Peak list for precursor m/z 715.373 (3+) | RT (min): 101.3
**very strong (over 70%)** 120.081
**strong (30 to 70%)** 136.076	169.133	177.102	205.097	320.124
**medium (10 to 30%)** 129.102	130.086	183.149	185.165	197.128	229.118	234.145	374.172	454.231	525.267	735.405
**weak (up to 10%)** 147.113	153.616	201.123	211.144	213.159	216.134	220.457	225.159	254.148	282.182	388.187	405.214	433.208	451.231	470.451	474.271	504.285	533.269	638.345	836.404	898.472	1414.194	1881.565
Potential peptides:
1. GFDLVPVGNTFVYPIAGYSK	0.99
Modifications: none; Calculated monoisotopic mass: 2143.0990 Da; Backbone bonds with an ion: 10 of 19; Neutral mass: 2143.097 Da; Order not shown by the fragments: G1-F2, V5-V12, G17-Y18
Matched peaks:
- immonium F, 120.081
- y1-H2O, 129.102
- y1-NH3, 130.086
- immonium Y, 136.076
- y1, 147.113
- int. VP-CO, 169.133
- a2, 177.102
- int. PI-CO, 183.149
- int. LV-CO, 185.165
- int. VP, 197.128
- int. DL-CO, 201.123
- b2, 205.097
- int. PI, 211.144
- int. LV, 213.159
- y2-H2O, 216.134
- int. DL, 229.118
- y2, 234.145
- int. PVG, 254.148
- int. PIA, 282.182
- b3, 320.124
- a4, 405.214
- b4, 433.208
- y4, 454.231
- y5, 525.267
- y6, 638.345
- y7, 735.405
- y8, 898.472

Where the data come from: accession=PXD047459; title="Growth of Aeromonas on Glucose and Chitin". The study's record names Aeromonas bestiarum and Aeromonas rivuli. The sample: strain: DSM 13956; material: culture supernatant (secretome); medium: M9 minimal medium with amorphous chitin 0.5 g/L. The proteins were cleaved with trypsin. The instrument in this experiment was Q Exactive HF; ions were fragmented by HCD.